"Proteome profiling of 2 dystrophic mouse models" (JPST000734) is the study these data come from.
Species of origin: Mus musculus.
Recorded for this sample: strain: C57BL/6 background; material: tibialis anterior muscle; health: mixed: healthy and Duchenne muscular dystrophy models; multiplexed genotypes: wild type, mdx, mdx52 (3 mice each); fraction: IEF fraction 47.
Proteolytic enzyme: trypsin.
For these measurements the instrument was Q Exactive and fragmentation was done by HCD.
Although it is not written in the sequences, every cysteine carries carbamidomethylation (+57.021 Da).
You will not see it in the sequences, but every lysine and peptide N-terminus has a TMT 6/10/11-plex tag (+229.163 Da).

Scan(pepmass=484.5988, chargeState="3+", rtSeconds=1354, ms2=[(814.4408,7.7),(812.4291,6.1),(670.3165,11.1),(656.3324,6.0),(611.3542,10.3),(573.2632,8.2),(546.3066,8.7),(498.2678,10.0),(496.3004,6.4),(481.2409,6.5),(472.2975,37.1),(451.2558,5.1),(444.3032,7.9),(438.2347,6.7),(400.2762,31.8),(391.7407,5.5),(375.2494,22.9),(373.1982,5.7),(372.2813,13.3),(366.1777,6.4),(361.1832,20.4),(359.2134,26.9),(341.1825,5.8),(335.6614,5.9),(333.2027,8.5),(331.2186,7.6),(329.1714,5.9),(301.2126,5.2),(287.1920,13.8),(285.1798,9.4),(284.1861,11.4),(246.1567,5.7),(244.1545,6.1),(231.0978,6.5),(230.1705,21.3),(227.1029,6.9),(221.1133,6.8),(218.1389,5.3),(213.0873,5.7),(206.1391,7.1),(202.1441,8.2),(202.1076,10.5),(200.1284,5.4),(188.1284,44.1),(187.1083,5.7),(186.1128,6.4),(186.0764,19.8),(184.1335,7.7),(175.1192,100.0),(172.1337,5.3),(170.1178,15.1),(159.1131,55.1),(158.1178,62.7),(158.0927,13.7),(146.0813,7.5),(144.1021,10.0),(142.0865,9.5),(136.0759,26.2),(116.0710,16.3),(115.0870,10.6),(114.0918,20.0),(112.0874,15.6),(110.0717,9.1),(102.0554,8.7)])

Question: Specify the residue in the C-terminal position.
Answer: Arginine, i.e. R.

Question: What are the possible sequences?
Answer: GIPERPPDADR - 99%

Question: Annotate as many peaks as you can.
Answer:
Imm-E: 102.0554
Imm-R-17: 112.0874
y1-17: 158.0927
y1: 175.1192
whole tag: 230.1705
b1: 287.1920
y6^2: 335.6614
y3: 361.1832
a2: 372.2813
b5^2: 391.7407
b2: 400.2762
b8^2: 546.3066
y5: 573.2632
y6: 670.3165